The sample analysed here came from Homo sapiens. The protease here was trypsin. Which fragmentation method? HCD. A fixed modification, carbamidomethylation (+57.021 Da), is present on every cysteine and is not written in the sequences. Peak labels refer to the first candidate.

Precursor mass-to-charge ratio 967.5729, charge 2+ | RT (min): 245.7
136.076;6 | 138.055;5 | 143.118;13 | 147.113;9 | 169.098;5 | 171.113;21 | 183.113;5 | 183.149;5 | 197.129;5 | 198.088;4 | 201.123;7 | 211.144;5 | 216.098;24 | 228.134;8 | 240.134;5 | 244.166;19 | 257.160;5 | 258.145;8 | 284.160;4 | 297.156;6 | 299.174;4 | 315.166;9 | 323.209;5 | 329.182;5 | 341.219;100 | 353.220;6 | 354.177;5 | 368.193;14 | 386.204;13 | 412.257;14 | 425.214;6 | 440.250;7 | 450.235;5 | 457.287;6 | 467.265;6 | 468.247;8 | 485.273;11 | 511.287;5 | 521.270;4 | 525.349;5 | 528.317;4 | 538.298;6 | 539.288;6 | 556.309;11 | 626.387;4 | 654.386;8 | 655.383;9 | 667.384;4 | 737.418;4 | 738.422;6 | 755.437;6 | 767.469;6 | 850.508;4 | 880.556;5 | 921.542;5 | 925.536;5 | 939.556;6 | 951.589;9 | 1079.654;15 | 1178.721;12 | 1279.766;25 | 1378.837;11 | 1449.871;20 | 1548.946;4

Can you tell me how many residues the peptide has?
A total of 19 residues.

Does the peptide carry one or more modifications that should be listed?
None to report.

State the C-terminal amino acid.
K = lysine.

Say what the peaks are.
- y1, 147.11
- y2, 244.17
- y3, 341.22
- y4, 412.26
- y5, 525.35
- y6, 654.39
- y7, 767.47
- y8, 880.56
- y9, 951.59
- y10, 1079.65
- y11, 1178.72
- y12, 1279.77
- y13, 1378.84
- y14, 1449.87
- y15, 1548.95
- b2, 171.11
- b3, 258.15
- b4, 386.20
- b5, 485.27
- b6, 556.31
- b7, 655.38
- y3-H2O, 323.21
- b3-H2O, 240.13
- b4-H2O, 368.19
- b5-H2O, 467.27
- b5-NH3, 468.25
- b6-H2O, 538.30
- b6-NH3, 539.29
- b8-H2O, 738.42
- a2, 143.12
- a6, 528.32
- int AP, 169.10
- int LS-H2O, 183.11
- int SQ-H2O, 198.09
- int LS, 201.12
- int SQ, 216.10
- int QV, 228.13
- int SQV-H2O, 297.16
- int QVA, 299.17
- int SQV, 315.17
- int LSQ, 329.18

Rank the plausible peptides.
1. GLSQVAVTVQALLELAPPK (99%)

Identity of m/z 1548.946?
Ion y15 is the peak at m/z 1548.946: the last 15 residues (VAVTVQALLELAPPK), charge 1+.